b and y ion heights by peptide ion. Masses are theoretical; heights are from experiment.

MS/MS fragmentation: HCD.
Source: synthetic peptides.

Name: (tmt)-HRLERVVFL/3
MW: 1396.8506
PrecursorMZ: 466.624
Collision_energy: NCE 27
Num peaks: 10
132.102 856 y1
262.169 428 b2(2+)
279.170 856 y2
367.229 143 b1
383.232 285 b4(2+)
461.283 999 b5(2+)
560.351 143 b7(2+)
633.408 143 y5
633.885 214 b8(2+)
875.535 285 y7

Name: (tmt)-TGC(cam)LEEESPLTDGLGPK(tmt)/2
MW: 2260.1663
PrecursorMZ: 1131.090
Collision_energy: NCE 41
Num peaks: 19
331.218 430 b1
376.276 549 y1
388.239 240 b2
473.328 959 y2
530.350 999 y3
548.270 729 b3
643.434 130 y4
661.354 330 b4
700.456 709 y5
790.397 649 b5
815.482 100 y6
916.530 70 y7
919.439 430 b6
1048.482 400 b7
1126.667 90 y9
1135.514 210 b8
1213.699 30 y10
1345.651 30 b10
1561.725 30 b12

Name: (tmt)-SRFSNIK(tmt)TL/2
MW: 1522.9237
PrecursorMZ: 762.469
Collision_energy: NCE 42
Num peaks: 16
317.202 456 b1
411.227 70 b5(2+)
473.303 736 b2
590.407 999 y3
604.372 245 y8(2+)
620.372 123 b3
646.398 964 b7(2+)
696.922 421 b8(2+)
703.492 298 y4
707.404 333 b4
817.534 175 y5
821.447 491 b5
904.567 280 y6
934.531 456 b6
1051.635 298 y7
1207.736 140 y8

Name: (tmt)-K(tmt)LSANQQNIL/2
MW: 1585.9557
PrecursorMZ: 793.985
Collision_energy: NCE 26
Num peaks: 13
245.186 10 y2
486.816 30 b5(2+)
550.845 90 b6(2+)
587.428 30 b1
614.874 280 b7(2+)
671.896 999 b8(2+)
700.512 20 b2
728.438 589 b9(2+)
787.544 10 b3
858.581 20 b4
972.624 20 b5
1100.683 30 b6
1228.741 30 b7

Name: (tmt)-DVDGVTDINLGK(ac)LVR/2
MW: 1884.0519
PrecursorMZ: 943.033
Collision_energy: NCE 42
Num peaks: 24
175.119 450 y1
274.187 70 y2
345.197 999 b1
387.271 60 y3
444.266 160 b2
557.377 20 y4
559.292 599 b3
614.398 70 y5
616.314 310 b4
715.382 140 b5
727.482 60 y6
816.430 50 b6
841.525 50 y7
931.457 340 b7
954.609 380 y8
1044.541 50 b8
1069.636 40 y9
1158.584 60 b9
1170.684 40 y10
1269.753 20 y11
1271.668 10 b10
1326.774 150 y12
1441.801 30 y13
1540.869 40 y14

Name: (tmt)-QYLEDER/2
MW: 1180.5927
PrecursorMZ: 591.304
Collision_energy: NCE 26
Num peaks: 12
175.119 240 y1
304.162 999 y2
358.229 90 b1
419.188 60 y3
521.292 50 b2
548.231 10 y4
634.376 50 b3
661.315 30 y5
763.419 120 b4
824.378 60 y6
878.446 949 b5
1007.488 200 b6

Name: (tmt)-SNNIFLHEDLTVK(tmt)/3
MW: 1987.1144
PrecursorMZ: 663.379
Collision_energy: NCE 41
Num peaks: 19
317.202 50 b1
376.276 539 y1
431.245 170 b2
475.344 280 y2
528.295 40 b7(2+)
535.806 30 y7(2+)
545.288 999 b3
576.392 330 y3
592.817 30 b8(2+)
650.330 100 b9(2+)
658.372 839 b4
689.476 210 y4
779.446 20 y11(2+)
804.503 190 y5
805.441 729 b5
918.525 330 b6
933.545 150 y6
1070.604 50 y7
1183.688 10 y8

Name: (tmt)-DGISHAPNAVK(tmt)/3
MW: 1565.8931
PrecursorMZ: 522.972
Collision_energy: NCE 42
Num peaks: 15
345.197 50 b1
370.200 220 b5(2+)
376.276 649 y1
379.242 60 y5(2+)
402.219 150 b2
405.719 50 b6(2+)
475.344 290 y2
515.303 300 b3
546.381 300 y3
602.335 999 b4
660.424 260 y4
739.394 170 b5
757.477 310 y5
810.431 60 b6
828.514 40 y6

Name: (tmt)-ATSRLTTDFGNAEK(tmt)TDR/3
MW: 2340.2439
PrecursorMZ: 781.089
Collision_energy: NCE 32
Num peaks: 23
175.119 450 y1
290.146 20 y2
301.207 10 b1
374.729 130 y4(2+)
474.769 50 y6(2+)
531.791 30 y7(2+)
538.301 270 b8(2+)
560.301 40 y8(2+)
611.835 40 b9(2+)
633.836 999 y9(2+)
640.346 20 b10(2+)
691.349 20 y10(2+)
697.367 70 b11(2+)
732.886 20 b12(2+)
741.873 20 y11(2+)
748.451 30 y4
797.407 20 b13(2+)
877.494 30 y5
1062.574 40 y7
1075.594 340 b8
1084.073 360 b16(2+)
1119.596 30 y8
1266.664 20 y9

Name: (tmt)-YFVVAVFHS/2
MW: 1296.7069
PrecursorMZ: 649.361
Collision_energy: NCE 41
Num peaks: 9
243.109 460 y2
390.177 50 y3
393.234 330 b1
540.302 609 b2
639.370 969 b3
738.439 939 b4
809.476 999 b5
908.544 190 b6
1055.613 10 b7

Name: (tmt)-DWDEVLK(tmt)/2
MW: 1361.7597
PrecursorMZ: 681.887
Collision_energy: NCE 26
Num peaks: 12
345.197 509 b1
376.276 420 y1
489.360 290 y2
531.276 160 b2
588.428 230 y3
646.303 999 b3
717.471 959 y4
775.346 300 b4
832.498 200 y5
874.414 330 b5
987.498 310 b6
1018.577 330 y6